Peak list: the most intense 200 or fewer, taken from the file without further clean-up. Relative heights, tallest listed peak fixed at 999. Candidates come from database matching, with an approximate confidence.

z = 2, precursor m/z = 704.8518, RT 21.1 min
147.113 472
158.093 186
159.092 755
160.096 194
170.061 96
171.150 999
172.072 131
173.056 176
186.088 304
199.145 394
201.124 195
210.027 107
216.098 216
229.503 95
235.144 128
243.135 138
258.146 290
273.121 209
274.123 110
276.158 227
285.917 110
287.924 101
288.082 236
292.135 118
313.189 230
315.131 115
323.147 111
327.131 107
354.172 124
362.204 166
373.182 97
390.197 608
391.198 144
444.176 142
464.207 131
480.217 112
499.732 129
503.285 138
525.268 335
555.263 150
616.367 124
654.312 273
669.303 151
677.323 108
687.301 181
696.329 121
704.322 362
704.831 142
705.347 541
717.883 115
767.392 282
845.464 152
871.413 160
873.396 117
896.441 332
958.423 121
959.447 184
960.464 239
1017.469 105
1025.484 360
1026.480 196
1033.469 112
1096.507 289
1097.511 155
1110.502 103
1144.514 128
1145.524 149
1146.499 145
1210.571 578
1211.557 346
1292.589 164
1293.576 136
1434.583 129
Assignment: VVNAEEIEYSQK
Est. probability: 99%
Molecular formula: C61H97N15O23
Mass error: +0.6 ppm
Share of listed intensity explained: 37%
Bonds covered: 9 of 11
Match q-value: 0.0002
Neutral mass: 1407.689 Da
Order not shown by the fragments: S10-Q11
Peak labels: 147.11 = y1 | 362.20 = y3 | 525.27 = y4 | 654.31 = y5 | 767.39 = y6 | 896.44 = y7 | 1025.48 = y8 | 1096.51 = y9 | 1210.57 = y10 | 199.15 = b2 | 313.19 = b3 | 258.15 = y2-NH3 | 1292.59 = y11-NH3 | 171.15 = a2 | 315.13 = internal NAE | 444.18 = internal NAEE | 1026.48 = y8 isotope | 1097.51 = y9 isotope

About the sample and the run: The sample: organism: Plasmodium falciparum; strain: NF54; extract: streptavidin pull-down of biotinylated proteins; method: nanoLC-MS/MS Orbitrap Exploris 480 DDA positive mode. Proteolysis was carried out with trypsin. The technique used to fragment the peptides was HCD.